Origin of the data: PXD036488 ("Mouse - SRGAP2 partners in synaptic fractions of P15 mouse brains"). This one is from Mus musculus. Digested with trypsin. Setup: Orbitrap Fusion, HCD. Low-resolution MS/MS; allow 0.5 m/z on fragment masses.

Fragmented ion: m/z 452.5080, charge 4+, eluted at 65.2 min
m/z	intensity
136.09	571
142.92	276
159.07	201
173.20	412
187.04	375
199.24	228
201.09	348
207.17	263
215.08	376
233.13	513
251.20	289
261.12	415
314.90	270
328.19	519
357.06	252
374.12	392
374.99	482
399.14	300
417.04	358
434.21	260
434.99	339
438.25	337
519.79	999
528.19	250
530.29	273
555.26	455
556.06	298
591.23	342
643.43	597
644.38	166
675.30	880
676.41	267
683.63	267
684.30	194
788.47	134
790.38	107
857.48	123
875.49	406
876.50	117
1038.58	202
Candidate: VDIIADAAYSIFKRPK
Posterior probability: 99%
Monoisotopic mass: 1806.0040 Da | Explained intensity: 48% | Source protein: Hydroxysteroid dehydrogenase-like protein 2 (Hsdl2, Q2TPA8) | Residues whose order the peaks leave open: V1-D2, A5-D6, K13-K16
Annotated peaks:
mz,ion
519.79,y8²⁺
675.30,y5
136.09,imm Y
328.19,b3
555.26,y9²⁺
875.49,y7
215.08,b2
187.04,a2
591.23,y10²⁺
438.25,y7²⁺
676.41,y5 isotope
683.63,y12²⁺
528.19,y4
1038.58,y8
788.47,y6
857.48,y7-H2O
876.50,y7 isotope